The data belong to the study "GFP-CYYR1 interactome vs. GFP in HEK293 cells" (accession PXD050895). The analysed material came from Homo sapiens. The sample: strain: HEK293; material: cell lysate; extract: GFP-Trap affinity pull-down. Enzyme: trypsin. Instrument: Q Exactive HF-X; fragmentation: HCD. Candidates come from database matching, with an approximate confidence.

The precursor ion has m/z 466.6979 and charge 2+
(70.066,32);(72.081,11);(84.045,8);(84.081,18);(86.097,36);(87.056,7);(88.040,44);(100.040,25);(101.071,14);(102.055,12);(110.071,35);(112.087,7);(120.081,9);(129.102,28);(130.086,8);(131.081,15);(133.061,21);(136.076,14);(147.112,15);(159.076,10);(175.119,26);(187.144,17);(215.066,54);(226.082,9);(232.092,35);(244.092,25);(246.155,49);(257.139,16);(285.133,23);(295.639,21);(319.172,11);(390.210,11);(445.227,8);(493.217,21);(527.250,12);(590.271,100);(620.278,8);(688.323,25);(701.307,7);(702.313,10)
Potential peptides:
1. [+42.0106]-GDQPCASGR, probability 0.99
Mass error: -0.6 ppm
Matched intensity: 45%
Backbone bonds with an ion: 7 of 8
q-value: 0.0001
From protein: Negative regulator of P-body association (NBDY, A0A0U1RRE5)
Position in protein: 2-10
Organism: Homo sapiens
Interpreted peaks:
590.271: y6
215.066: b2
88.040: imm. D
70.066: imm. P
175.119: y1
100.040: b1
295.639: y6^2+
493.217: y5
101.071: imm. Q
319.172: y3
390.210: y4
84.045: imm. Q-NH3
701.307: y7-NH3
112.087: imm. R-NH3